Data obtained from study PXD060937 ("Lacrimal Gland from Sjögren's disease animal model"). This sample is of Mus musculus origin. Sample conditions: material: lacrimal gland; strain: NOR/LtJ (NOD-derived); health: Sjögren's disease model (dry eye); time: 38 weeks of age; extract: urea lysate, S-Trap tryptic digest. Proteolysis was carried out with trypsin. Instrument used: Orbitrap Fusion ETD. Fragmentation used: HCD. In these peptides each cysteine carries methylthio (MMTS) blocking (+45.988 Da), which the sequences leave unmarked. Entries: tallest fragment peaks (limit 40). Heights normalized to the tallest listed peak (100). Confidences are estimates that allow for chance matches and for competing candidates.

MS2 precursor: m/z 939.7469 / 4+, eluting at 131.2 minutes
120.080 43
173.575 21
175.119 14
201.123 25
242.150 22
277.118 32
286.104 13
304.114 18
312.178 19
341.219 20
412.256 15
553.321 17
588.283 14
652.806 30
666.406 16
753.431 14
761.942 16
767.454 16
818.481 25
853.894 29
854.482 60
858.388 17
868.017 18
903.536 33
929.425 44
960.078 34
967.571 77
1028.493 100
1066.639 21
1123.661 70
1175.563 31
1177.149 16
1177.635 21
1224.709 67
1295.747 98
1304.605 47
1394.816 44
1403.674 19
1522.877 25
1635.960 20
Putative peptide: DLQEDKEAVFEVSDTMIAVLQVATGVISTLQIHR
Conf.: 99%
Alternatives: none in contention
Mods: none
Monoisotopic mass: 3754.9451 Da
Neutral mass: 3754.958 Da
Explained peaks: 120.080 [Imm-F], 175.119 [y(1)], 201.123 [a(2)], 242.150 [internal LQ], 277.118 [internal FE], 286.104 [internal SDT-H2O], 304.114 [internal SDT], 312.178 [y(2)], 341.219 [internal VLQ], 412.256 [internal AVLQ], 553.321 [y(4)], 588.283 [b(10)++], 652.806 [b(11)++], 666.406 [y(5)], 753.431 [y(14)-NH3++], 761.942 [y(14)++], 767.454 [y(6)], 818.481 [y(15)++], 853.894 [b(15)++], 854.482 [y(7)], 858.388 [b(7)], 868.017 [y(16)++], 903.536 [y(17)++], 929.425 [b(8)], 960.078 [y(18)++], 967.571 [y(8)], 1028.493 [b(9)], 1066.639 [y(9)], 1123.661 [y(10)], 1175.563 [b(10)], 1177.149 [y(22)++], 1224.709 [y(11)], 1295.747 [y(12)], 1304.605 [b(11)], 1394.816 [y(13)], 1403.674 [b(12)], 1522.877 [y(14)], 1635.960 [y(15)]